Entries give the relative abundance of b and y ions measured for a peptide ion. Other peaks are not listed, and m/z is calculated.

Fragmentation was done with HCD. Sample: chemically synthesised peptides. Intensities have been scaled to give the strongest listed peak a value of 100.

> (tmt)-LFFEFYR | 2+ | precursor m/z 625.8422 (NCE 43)
#1 913.502 [13] (b5)
#2 908.430 [21] (y6)
#3 766.434 [85] (b4)
#4 761.362 [13] (y5)
#5 637.391 [54] (b3)
#6 614.293 [8] (y4)
#7 490.323 [73] (b2)
#8 485.251 [40] (y3)
#9 343.254 [88] (b1)
#10 338.182 [15] (y2)
#11 175.119 [100] (y1)

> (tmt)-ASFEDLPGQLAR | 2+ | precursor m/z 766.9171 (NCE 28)
#1 892.461 [29] (b6)
#2 779.377 [100] (b5)
#3 754.457 [100] (y7)
#4 641.373 [14] (y6)
#5 301.207 [14] (b1)

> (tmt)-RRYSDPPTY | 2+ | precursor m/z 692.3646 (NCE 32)
#1 907.495 [56] (b5)
#2 792.468 [2] (b4)
#3 601.828 [1] (b8²⁺)
#4 477.234 [100] (y4)
#5 454.251 [57] (b5²⁺)
#6 380.182 [10] (y3)
#7 283.129 [2] (y2)

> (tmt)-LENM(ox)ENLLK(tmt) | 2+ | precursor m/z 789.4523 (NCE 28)
#1 1235.650 [15] (y8)
#2 1202.629 [31] (b8)
#3 1106.608 [15] (y7)
#4 1089.545 [15] (b7)
#5 976.461 [15] (b6)
#6 862.418 [15] (b5)
#7 845.529 [23] (y5)
#8 733.375 [8] (b4)
#9 716.487 [31] (y4)
#10 602.444 [15] (y3)
#11 586.340 [23] (b3)
#12 489.360 [38] (y2)
#13 472.297 [69] (b2)
#14 376.276 [100] (y1)
#15 343.254 [54] (b1)

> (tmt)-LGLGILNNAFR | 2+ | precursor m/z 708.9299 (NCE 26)
#1 1242.741 [35] (b10)
#2 1095.672 [31] (b9)
#3 1074.605 [90] (y10)
#4 1024.635 [14] (b8)
#5 904.500 [54] (y8)
#6 847.478 [9] (y7)
#7 796.549 [27] (b6)
#8 734.394 [29] (y6)
#9 683.465 [46] (b5)
#10 621.310 [15] (y5)
#11 513.360 [58] (b3)
#12 507.267 [9] (y4)
#13 400.276 [24] (b2)
#14 393.224 [8] (y3)
#15 343.254 [100] (b1)
#16 322.187 [5] (y2)
#17 175.119 [61] (y1)

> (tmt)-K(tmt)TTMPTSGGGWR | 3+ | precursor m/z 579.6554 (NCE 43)
#1 1150.531 [10] (y11)
#2 1049.483 [6] (y10)
#3 948.436 [10] (y9)
#4 920.564 [7] (b4)
#5 817.395 [58] (y8)
#6 789.523 [10] (b3)
#7 781.924 [3] (b11²⁺)
#8 720.342 [25] (y7)
#9 688.884 [7] (b10²⁺)
#10 688.476 [8] (b2)
#11 660.373 [13] (b9²⁺)
#12 631.863 [7] (b8²⁺)
#13 619.295 [32] (y6)
#14 603.352 [6] (b7²⁺)
#15 587.428 [13] (b1)
#16 559.836 [12] (b6²⁺)
#17 532.263 [18] (y5)
#18 509.312 [4] (b5²⁺)
#19 475.241 [6] (y4)
#20 460.786 [46] (b4²⁺)
#21 418.220 [3] (y3)
#22 409.201 [2] (y8²⁺)
#23 395.265 [100] (b3²⁺)
#24 361.198 [5] (y2)
#25 344.742 [37] (b2²⁺)
#26 294.218 [19] (b1²⁺)
#27 238.124 [1] (y4²⁺)
#28 175.119 [68] (y1)

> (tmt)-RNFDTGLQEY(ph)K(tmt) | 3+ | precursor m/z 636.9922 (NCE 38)
#1 1161.621 [3] (b8)
#2 1147.560 [9] (y7)
#3 1046.512 [6] (y6)
#4 1033.563 [12] (b7)
#5 989.491 [4] (y5)
#6 920.479 [16] (b6)
#7 876.407 [19] (y4)
#8 767.350 [4] (b10²⁺)
#9 762.410 [14] (b4)
#10 748.348 [17] (y3)
#11 647.383 [3] (b3)
#12 645.836 [16] (b9²⁺)
#13 619.305 [34] (y2)
#14 581.314 [40] (b8²⁺)
#15 517.285 [24] (b7²⁺)
#16 500.314 [3] (b2)
#17 460.743 [33] (b6²⁺)
#18 438.707 [3] (y4²⁺)
#19 432.232 [6] (b5²⁺)
#20 386.271 [4] (b1)
#21 381.708 [100] (b4²⁺)
#22 376.276 [50] (y1)
#23 374.678 [3] (y3²⁺)
#24 324.195 [3] (b3²⁺)
#25 250.661 [8] (b2²⁺)
#26 193.639 [3] (b1²⁺)

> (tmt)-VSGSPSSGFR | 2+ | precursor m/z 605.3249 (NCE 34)
#1 1035.531 [24] (b9)
#2 888.462 [46] (b8)
#3 881.411 [100] (y9)
#4 831.441 [18] (b7)
#5 794.379 [19] (y8)
#6 744.409 [23] (b6)
#7 737.358 [6] (y7)
#8 650.326 [16] (y6)
#9 560.324 [47] (b4)
#10 473.292 [9] (b3)
#11 416.271 [14] (b2)
#12 379.209 [3] (y3)
#13 329.239 [48] (b1)
#14 322.187 [2] (y2)
#15 175.119 [45] (y1)

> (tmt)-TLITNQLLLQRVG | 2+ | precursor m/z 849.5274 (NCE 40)
#1 1367.846 [24] (b10)
#2 1254.753 [33] (y11)
#3 1141.669 [39] (y10)
#4 1040.621 [13] (y9)
#5 1013.619 [39] (b7)
#6 926.578 [17] (y8)
#7 900.535 [61] (b6)
#8 798.520 [14] (y7)
#9 772.477 [32] (b5)
#10 685.436 [27] (y6)
#11 658.434 [38] (b4)
#12 572.352 [14] (y5)
#13 557.386 [77] (b3)
#14 444.302 [93] (b2)
#15 331.218 [100] (b1)

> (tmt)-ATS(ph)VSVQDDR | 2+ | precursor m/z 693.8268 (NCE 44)
#1 1097.508 [1] (b8)
#2 818.400 [4] (y7)
#3 719.332 [6] (y6)
#4 632.300 [3] (y5)
#5 533.231 [5] (y4)
#6 405.173 [3] (y3)
#7 402.255 [11] (b2)
#8 301.207 [26] (b1)
#9 290.146 [100] (y2)
#10 175.119 [92] (y1)

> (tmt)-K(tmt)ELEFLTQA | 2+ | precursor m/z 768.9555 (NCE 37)
#1 1319.797 [2] (b7)
#2 1218.750 [7] (b6)
#3 1105.666 [13] (b5)
#4 958.597 [15] (b4)
#5 829.555 [4] (b3)
#6 724.432 [8] (b8²⁺)
#7 716.471 [6] (b2)
#8 660.402 [23] (b7²⁺)
#9 609.879 [57] (b6²⁺)
#10 587.428 [6] (b1)
#11 553.337 [100] (b5²⁺)
#12 479.802 [91] (b4²⁺)
#13 319.161 [7] (y3)
#14 218.114 [9] (y2)

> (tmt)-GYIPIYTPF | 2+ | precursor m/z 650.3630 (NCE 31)
#1 1037.587 [42] (b7)
#2 936.539 [42] (b6)
#3 773.476 [70] (b5)
#4 660.392 [7] (b4)
#5 563.339 [83] (b3)
#6 450.255 [18] (b2)
#7 364.187 [9] (y3)
#8 287.192 [2] (b1)
#9 263.139 [100] (y2)
#10 166.086 [2] (y1)

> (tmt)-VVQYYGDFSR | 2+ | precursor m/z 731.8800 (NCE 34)
#1 1288.641 [6] (b9)
#2 1201.609 [5] (b8)
#3 1134.521 [35] (y9)
#4 1054.541 [43] (b7)
#5 1035.453 [15] (y8)
#6 939.514 [4] (b6)
#7 907.394 [10] (y7)
#8 882.492 [11] (b5)
#9 744.331 [10] (y6)
#10 719.429 [29] (b4)
#11 581.268 [7] (y5)
#12 556.366 [34] (b3)
#13 524.246 [3] (y4)
#14 428.307 [34] (b2)
#15 409.219 [100] (y3)
#16 329.239 [63] (b1)
#17 262.151 [5] (y2)
#18 175.119 [27] (y1)

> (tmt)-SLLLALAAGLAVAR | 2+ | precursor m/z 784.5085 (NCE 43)
#1 1251.815 [6] (y13)
#2 1138.731 [15] (y12)
#3 1039.671 [16] (b9)
#4 1025.647 [26] (y11)
#5 912.562 [29] (y10)
#6 911.613 [15] (b7)
#7 841.525 [25] (y9)
#8 840.576 [19] (b6)
#9 727.492 [74] (b5)
#10 656.454 [53] (b4)
#11 586.367 [12] (y6)
#12 543.370 [93] (b3)
#13 529.346 [6] (y5)
#14 430.286 [98] (b2)
#15 416.262 [13] (y4)
#16 317.202 [100] (b1)
#17 246.156 [13] (y2)
#18 175.119 [98] (y1)